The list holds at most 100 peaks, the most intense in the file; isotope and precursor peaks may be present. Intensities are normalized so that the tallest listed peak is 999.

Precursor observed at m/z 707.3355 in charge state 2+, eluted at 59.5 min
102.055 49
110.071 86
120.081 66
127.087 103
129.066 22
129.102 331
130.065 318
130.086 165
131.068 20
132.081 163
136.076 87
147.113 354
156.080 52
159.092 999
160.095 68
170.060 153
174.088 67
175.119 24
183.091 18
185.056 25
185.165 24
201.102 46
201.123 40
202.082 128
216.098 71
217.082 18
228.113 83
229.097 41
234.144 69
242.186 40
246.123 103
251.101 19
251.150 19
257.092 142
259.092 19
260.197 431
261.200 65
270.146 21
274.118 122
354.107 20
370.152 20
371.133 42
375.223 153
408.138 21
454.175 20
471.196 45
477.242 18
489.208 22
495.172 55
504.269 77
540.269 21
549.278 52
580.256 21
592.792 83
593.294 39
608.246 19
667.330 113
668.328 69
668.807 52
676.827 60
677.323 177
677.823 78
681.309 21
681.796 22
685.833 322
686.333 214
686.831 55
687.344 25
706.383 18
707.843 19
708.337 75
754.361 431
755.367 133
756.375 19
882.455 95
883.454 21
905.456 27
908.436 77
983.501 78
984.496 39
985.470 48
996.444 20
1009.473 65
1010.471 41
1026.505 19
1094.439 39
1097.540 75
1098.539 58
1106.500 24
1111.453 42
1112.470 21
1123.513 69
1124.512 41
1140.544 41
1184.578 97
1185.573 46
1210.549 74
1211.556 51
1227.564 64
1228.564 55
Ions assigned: 147.11 = y1; 260.20 = y2; 375.22 = y3; 504.27 = y4; 667.33 = y5; 754.36 = y6; 1026.51 = y8; 1140.54 = y9; 274.12 = b2; 489.21 = b4; 129.10 = y1-H2O; 130.09 = y1-NH3; 242.19 = y2-H2O; 908.44 = y7-NH3; 1009.47 = y8-NH3; 1210.55 = y10-NH3; 370.15 = b3-H2O; 371.13 = b3-NH3; 471.20 = b4-H2O; 246.12 = a2; 174.09 = int SN-CO; 202.08 = int SN; 216.10 = int NT; 251.10 = int SY; 408.14 = int YED; 495.17 = int SYED; 102.06 = immonium E; 136.08 = immonium Y; 159.09 = immonium W; 160.10 = immonium W M+1; 261.20 = y2 M+1; 668.33 = y5 M+1; 755.37 = y6 M+1; 756.38 = y6 M+2; 1010.47 = y8-NH3 M+1; 1211.56 = y10-NH3 M+1
Interpretation: WSNTK(carb)SYEDLK - 0.98
Formula: C62H92N16O22 | Monoisotopic mass: 1412.6572 Da | Matched intensity: 54% | Species: Homo sapiens

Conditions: Taxon: Homo sapiens. Sample conditions: strain: LoVo. The proteins were cleaved with trypsin. Dissociation method: HCD.